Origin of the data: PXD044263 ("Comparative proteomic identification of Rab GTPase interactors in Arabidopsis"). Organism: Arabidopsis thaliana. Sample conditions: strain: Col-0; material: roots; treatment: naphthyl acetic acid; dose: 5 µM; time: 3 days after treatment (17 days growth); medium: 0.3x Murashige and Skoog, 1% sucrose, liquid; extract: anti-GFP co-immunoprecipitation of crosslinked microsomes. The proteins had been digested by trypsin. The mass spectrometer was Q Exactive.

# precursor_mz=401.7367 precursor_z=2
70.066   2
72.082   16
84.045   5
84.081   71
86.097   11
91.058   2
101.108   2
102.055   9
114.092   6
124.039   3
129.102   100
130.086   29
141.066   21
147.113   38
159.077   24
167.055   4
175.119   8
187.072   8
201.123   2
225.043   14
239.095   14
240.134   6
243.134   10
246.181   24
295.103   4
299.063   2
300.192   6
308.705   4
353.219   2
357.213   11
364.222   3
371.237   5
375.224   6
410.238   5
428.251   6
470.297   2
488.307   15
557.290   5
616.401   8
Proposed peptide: GEKIEVK (99%)
Mods: none
Calculated mass: 801.4596 Da
Cleavages seen: 5 of 6
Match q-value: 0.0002
Protein: Ras-related protein RABA1b (RABA1B, Q39222)
Position in protein: 196-202
Taxon: Arabidopsis thaliana
Measured neutral mass: 801.459 Da
Residues whose order the peaks leave open: G1-E2
Peak labels: 72.082 -> immonium V | 84.045 -> immonium E-H2O | 84.081 -> immonium K-NH3 | 86.097 -> immonium L/I | 101.108 -> immonium K | 102.055 -> immonium E | 129.102 -> y1-H2O | 130.086 -> y1-NH3 | 147.113 -> y1 | 159.077 -> a2 | 187.072 -> b2 | 243.134 -> IE internal | 246.181 -> y2 | 300.192 -> y5-NH3++ | 308.705 -> y5++ | 357.213 -> y3-H2O | 364.222 -> y6-H2O++ | 375.224 -> y3 | 410.238 -> b4-H2O | 428.251 -> b4 | 470.297 -> y4-H2O | 488.307 -> y4 | 557.290 -> b5 | 616.401 -> y5